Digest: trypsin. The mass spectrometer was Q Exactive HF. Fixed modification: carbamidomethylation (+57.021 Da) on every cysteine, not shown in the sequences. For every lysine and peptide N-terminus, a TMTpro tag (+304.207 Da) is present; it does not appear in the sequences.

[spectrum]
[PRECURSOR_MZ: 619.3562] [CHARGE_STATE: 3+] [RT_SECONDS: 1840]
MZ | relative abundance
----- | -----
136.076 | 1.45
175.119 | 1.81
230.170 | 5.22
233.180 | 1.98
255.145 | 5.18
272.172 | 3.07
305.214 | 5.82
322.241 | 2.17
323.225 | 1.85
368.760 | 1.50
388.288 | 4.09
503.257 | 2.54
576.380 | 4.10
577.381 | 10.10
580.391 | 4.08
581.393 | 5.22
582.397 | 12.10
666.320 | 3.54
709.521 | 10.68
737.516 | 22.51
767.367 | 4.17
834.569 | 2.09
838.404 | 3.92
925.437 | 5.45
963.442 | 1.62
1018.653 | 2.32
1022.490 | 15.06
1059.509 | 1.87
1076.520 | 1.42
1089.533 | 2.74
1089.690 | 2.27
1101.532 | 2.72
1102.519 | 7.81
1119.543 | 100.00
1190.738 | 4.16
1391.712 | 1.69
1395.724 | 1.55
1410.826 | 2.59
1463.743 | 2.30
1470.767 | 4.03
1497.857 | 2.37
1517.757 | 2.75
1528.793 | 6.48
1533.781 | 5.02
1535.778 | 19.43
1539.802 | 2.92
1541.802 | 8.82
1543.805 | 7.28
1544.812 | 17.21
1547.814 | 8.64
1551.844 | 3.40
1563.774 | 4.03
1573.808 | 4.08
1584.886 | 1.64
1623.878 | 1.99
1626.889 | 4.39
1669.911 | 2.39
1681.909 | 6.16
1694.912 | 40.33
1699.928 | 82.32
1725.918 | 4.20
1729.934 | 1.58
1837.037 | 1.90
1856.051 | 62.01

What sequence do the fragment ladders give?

Precursor: m/z 619.3562; charge: 3+; neutral mass: 1855.047 Da.

y series (read from the C-terminus; start 19.018, water plus a proton):
y1 175.119: +156.101 = R
y2 272.172: +97.053 = P
y(n) 503.257: +231.085 = a gap that could be A + C(+57.02)
y(n) 666.320: +163.063 = Y
y(n) 767.367: +101.047 = T
y(n) 838.404: +71.037 = A
y(n) 925.437: +87.033 = S
y(n) 1022.490: +97.053 = P
y(n) 1119.543: +97.053 = P
The last y ion falls 736.51 short of MH+, which corresponds to K(+304.21) with the terminal +304.21

The b ions, taken from the N-terminus, build up from a proton (1.007):
b1 737.516: +736.509 = K(+304.21) with the terminal +304.21
b2 834.569: +97.053 = P
b4 1018.653: +184.084 = a gap that could be P + S
b5 1089.690: +71.037 = A
b6 1190.738: +101.048 = T
b8 1410.826: +220.088 = a gap that could be G + Y
b9 1497.857: +87.031 = S
b10 1584.886: +87.029 = S
From the final b ion to the whole peptide (MH+ minus water): 253.16 = a gap that could be P + R

b 1410.826 plus y 503.257 differs from the neutral mass plus two protons by 57.02 = G

Result: KPPSATYGSSPR, 1855.045 Da (calculated).

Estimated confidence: confident
Peak identities: y11 (1119.543); precursor (1856.051); b1 (737.516); y10 (1022.490); a1 (709.521); y11-NH3 (1102.519); whole tag (305.214); y9 (925.437); y2-NH3 (255.145); y7 (767.367); b6 (1190.738); y8 (838.404); y6 (666.320); y2 (272.172); y11-H2O (1101.532); b8 (1410.826); y5 (503.257); b9 (1497.857); b4 (1018.653); b5 (1089.690); b2 (834.569); y1 (175.119); b10 (1584.886); imm Y (136.076)